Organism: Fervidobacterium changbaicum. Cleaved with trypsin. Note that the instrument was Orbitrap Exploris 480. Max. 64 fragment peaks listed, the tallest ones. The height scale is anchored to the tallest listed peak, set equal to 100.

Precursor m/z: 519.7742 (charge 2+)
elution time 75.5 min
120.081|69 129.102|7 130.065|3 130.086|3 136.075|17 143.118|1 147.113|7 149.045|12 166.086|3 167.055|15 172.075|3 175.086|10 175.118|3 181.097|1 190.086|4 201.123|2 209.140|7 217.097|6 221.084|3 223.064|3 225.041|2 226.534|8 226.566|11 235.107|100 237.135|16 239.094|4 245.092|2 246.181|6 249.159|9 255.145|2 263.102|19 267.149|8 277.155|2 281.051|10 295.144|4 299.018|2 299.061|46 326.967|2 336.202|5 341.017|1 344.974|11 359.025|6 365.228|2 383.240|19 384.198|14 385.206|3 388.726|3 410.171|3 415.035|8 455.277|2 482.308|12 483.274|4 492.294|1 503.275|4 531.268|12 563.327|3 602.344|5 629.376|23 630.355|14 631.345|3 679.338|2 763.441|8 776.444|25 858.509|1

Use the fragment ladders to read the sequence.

The precursor appears at m/z 519.7742 with charge 2+; its neutral mass is 1037.534 Da.

y series, read from the C-terminus, starting from water plus a proton (19.018):
y1 147.113: +128.095 = K
y2 246.181: +99.068 = V
y3 383.240: +137.059 = H
y4 482.308: +99.068 = V
y5 629.376: +147.068 = F
y6 776.444: +147.068 = F
Gap from the last y ion to MH+: 262.10 = perhaps D + F, or M + M (order unknown)

In the b series, reading runs from the N-terminus and begins at a proton (1.007):
b2 263.102: +262.095 = perhaps D + F, or M + M (order unknown)
b3 410.171: +147.069 = F

Together the steps give [gap 262.095]FFVHVK, with each open stretch written as its mass.

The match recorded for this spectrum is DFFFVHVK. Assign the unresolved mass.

262.095 Da is DF, whose residues add up to 262.095.
The peptide's calculated mass is 1037.533 Da.

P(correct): 99%
Annotation: 147.113 [y1+], 246.181 [y2+], 383.240 [y3+], 482.308 [y4+], 629.376 [y5+], 776.444 [y6+], 388.726 [y6++], 263.102 [b2+], 410.171 [b3+], 129.102 [y1-H2O+], 130.086 [y1-NH3+], 365.228 [y3-H2O+], 245.092 [b2-H2O+], 235.107 [a2+], 209.140 [internal VH-CO], 237.135 [internal VH], 267.149 [internal FF-CO], 295.144 [internal FF], 336.202 [internal VHV], 483.274 [internal FVHV], 531.268 [internal FFVH], 120.081 [immonium F]